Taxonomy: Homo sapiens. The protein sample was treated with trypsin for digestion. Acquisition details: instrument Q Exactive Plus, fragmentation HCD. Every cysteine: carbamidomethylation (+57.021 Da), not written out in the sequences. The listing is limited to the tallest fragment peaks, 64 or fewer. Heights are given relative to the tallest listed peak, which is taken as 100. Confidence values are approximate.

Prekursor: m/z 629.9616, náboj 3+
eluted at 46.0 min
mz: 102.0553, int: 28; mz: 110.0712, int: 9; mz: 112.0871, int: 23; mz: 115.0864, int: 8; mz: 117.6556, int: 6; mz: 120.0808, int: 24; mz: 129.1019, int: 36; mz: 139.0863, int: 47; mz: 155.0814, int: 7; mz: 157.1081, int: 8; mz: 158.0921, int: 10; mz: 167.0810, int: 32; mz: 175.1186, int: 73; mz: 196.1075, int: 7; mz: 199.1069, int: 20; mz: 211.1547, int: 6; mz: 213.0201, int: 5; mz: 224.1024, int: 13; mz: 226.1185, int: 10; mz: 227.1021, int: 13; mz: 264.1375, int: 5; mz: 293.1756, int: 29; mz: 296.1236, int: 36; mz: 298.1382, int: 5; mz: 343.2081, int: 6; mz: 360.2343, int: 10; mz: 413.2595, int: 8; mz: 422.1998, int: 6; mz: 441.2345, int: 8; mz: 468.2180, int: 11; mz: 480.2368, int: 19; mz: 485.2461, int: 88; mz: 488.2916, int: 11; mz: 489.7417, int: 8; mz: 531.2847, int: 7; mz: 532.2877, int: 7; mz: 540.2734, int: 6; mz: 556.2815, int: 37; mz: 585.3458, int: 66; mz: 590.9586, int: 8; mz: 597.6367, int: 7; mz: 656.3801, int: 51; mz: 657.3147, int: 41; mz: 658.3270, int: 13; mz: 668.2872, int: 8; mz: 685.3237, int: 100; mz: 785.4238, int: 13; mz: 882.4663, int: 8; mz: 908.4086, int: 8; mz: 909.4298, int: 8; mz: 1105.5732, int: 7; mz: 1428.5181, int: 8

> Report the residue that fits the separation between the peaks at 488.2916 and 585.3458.
The match is proline (P): gap 97.0542, residue mass 97.0528.

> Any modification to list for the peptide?
Yes. Mods: phosphorylation on S9.

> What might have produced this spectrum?
RVNDAEPGS[Phospho]PEAPQGKR
ID confidence: high

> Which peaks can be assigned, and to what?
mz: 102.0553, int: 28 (imm. E); mz: 110.0712, int: 9 (?); mz: 112.0871, int: 23 (imm. R-NH3); mz: 115.0864, int: 8 (?); mz: 117.6556, int: 6 (?); mz: 120.0808, int: 24 (?); mz: 129.1019, int: 36 (?); mz: 139.0863, int: 47 (?); mz: 155.0814, int: 7 (int(PG)); mz: 157.1081, int: 8 (y1-H2O+); mz: 158.0921, int: 10 (y1-NH3+); mz: 167.0810, int: 32 (?); mz: 175.1186, int: 73 (y1+); mz: 196.1075, int: 7 (?); mz: 199.1069, int: 20 (int(EP-CO)); mz: 211.1547, int: 6 (?); mz: 213.0201, int: 5 (?); mz: 224.1024, int: 13 (?); mz: 226.1185, int: 10 (int(PQ)); mz: 227.1021, int: 13 (int(EP)); mz: 264.1375, int: 5 (?); mz: 293.1756, int: 29 (y5++); mz: 296.1236, int: 36 (?); mz: 298.1382, int: 5 (int(AEP)); mz: 343.2081, int: 6 (y3-NH3+); mz: 360.2343, int: 10 (y3+); mz: 413.2595, int: 8 (?); mz: 422.1998, int: 6 (?); mz: 441.2345, int: 8 (?); mz: 468.2180, int: 11 (b4-NH3+); mz: 480.2368, int: 19 (?); mz: 485.2461, int: 88 (b4+); mz: 488.2916, int: 11 (y4+); mz: 489.7417, int: 8 (?); mz: 531.2847, int: 7 (?); mz: 532.2877, int: 7 (?); mz: 540.2734, int: 6 (?); mz: 556.2815, int: 37 (b5+); mz: 585.3458, int: 66 (y5+); mz: 590.9586, int: 8 (?); mz: 597.6367, int: 7 (?); mz: 656.3801, int: 51 (y6+); mz: 657.3147, int: 41 (?); mz: 658.3270, int: 13 (?); mz: 668.2872, int: 8 (?); mz: 685.3237, int: 100 (b6+); mz: 785.4238, int: 13 (y7+); mz: 882.4663, int: 8 (?); mz: 908.4086, int: 8 (?); mz: 909.4298, int: 8 (?); mz: 1105.5732, int: 7 (y11-H3PO4+); mz: 1428.5181, int: 8 (?)

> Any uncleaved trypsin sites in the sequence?
Yes, 2; the enzyme did not cut after R1 and K16.

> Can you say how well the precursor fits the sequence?
Error in ppm: -0.3 (calculated m/z 629.9618).

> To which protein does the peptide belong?
ATP-dependent RNA helicase DDX51 (DDX51, Q8N8A6), residues 75 to 91.

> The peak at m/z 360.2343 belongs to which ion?
m/z 360.2343 is identified as y3+, representing the last 3 residues (GKR), charge 1+.